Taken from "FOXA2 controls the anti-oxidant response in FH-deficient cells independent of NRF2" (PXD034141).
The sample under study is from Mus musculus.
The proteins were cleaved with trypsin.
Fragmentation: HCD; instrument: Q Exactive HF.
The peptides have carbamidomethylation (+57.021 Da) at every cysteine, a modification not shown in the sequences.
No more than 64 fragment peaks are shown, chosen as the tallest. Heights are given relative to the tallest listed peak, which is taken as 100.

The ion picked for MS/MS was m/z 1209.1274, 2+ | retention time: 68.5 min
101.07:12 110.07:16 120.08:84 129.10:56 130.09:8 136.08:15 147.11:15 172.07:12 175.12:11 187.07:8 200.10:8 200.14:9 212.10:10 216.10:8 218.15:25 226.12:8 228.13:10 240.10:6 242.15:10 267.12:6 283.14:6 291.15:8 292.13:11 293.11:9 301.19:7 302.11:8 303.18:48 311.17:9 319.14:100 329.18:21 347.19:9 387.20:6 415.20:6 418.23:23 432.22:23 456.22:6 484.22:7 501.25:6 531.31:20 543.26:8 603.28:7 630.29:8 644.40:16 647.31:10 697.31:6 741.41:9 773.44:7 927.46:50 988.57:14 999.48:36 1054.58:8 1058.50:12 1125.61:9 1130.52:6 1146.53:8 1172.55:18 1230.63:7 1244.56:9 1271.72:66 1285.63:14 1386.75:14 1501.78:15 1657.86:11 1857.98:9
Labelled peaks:
147.11: y(1)+ +K
218.15: y(2)+ +A
347.19: y(3)+ +E
418.23: y(4)+ +A
531.31: y(5)+ +L
644.40: y(6)+ +I
773.44: y(7)+ +E
988.57: y(9)+ +SK
1271.72: y(12)+ +PSV
1386.75: y(13)+ +D
1501.78: y(14)+ +D
1657.86: y(15)+ +K(+27.99)
1857.98: y(17)+ +SL
172.07: b(2)+ +NG
319.14: b(3)+ +F
432.22: b(4)+ +I
647.31: b(6)+ +QS
1146.53: b(10)+
129.10: y(1)-H2O+
130.09: y(1)-NH3+
200.14: y(2)-H2O+
329.18: y(3)-H2O+
302.11: b(3)-NH3+
415.20: b(4)-NH3+
543.26: b(5)-NH3+
630.29: b(6)-NH3+
291.15: a(3)+
216.10: internal QS
242.15: internal IQ
101.07: Imm-Q
120.08: Imm-F
Top candidate: NGFIQSLK(+27.99)DDPSVSKEILAEAK
Estimated probability: 90%
Molecular formula: C106H173N27O37 | Precursor mass error: -3.4 ppm | Explained intensity: 61% | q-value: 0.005 | Protein match: Immunoglobulin G-binding protein A (spa, P38507) | Species: Staphylococcus aureus | Measured neutral mass: 2416.240 Da